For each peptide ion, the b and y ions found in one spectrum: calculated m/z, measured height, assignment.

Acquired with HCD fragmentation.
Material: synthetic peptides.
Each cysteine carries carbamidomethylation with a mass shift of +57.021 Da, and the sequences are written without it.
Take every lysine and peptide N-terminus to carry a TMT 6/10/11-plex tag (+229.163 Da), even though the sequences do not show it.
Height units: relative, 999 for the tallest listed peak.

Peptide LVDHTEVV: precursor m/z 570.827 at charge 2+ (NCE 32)
118.086 40 y1
217.155 80 y2
343.254 20 b1
347.708 290 b4^2
398.232 400 b5^2
442.323 30 b2
462.753 999 b6^2
512.287 270 b7^2
557.350 290 b3
694.409 170 b4
795.456 50 b5
924.499 30 b6

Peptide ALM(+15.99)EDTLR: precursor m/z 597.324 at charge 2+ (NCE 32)
175.119 490 y1
288.203 70 y2
301.207 200 b1
389.251 999 y3
414.291 140 b2
504.278 170 y4
561.327 60 b3
633.320 50 y5
690.369 90 b4
780.356 30 y6
805.396 320 b5
893.440 60 y7
906.444 140 b6
1019.528 90 b7

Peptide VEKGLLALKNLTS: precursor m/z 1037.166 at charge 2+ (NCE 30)
329.239 180 b1
458.281 140 b2
585.387 40 b7^2
791.482 200 y5
808.529 210 y11^2
815.539 220 b3
820.558 539 b9^2
872.561 50 b4
873.050 210 y12^2
877.579 569 b10^2
904.567 150 y6
934.121 999 b11^2
975.604 250 y7
984.645 809 b12^2
985.645 130 b5
1088.688 110 y8
1098.729 130 b6
1169.766 130 b7
1258.793 100 y10
1282.850 80 b8

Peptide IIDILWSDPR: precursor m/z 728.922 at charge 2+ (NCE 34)
175.119 50 y1
272.172 999 y2
343.254 50 b1
456.338 30 b2
571.365 90 b3
684.449 50 b4
797.533 60 b5
983.613 10 b6
1185.672 120 b8

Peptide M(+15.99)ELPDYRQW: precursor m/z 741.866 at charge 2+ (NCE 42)
205.097 30 y1
333.156 40 y2
377.206 30 b1
489.257 50 y3
506.248 80 b2
619.332 40 b3
652.320 999 y4
831.412 40 b5
864.400 120 y6
977.484 90 y7
1106.526 60 y8

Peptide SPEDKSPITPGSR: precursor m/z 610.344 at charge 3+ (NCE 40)
175.119 619 y1
259.140 110 y5^2
262.151 50 y2
317.202 889 b1
319.172 30 y3
414.255 10 b2
416.225 579 y4
508.295 270 b5^2
517.273 220 y5
543.298 260 b3
551.811 629 b6^2
586.353 999 y9^2
600.337 150 b7^2
630.357 70 y6
643.867 210 y10^2
656.879 430 b8^2
658.325 829 b4
707.403 260 b9^2
708.388 100 y11^2
727.410 549 y7
756.915 799 y12^2
784.440 70 b11^2
814.442 420 y8
827.956 260 b12^2
1015.582 180 b5
1102.615 30 b6
1171.700 30 y9
1286.727 20 y10

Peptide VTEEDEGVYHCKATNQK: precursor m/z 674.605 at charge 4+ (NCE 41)
329.239 220 b1
376.276 380 y1
430.286 160 b2
482.275 290 y8^3
504.334 190 y2
536.629 50 y9^3
559.329 380 b3
574.364 290 y6^2
618.377 270 y3
654.379 949 y7^2
688.371 280 b4
719.425 220 y4
722.908 589 y8^2
790.462 260 y5
803.398 999 b5
804.440 599 y9^2
882.485 130 y11^2
932.441 270 b6
989.462 829 b7
1088.531 340 b8
1251.594 120 b9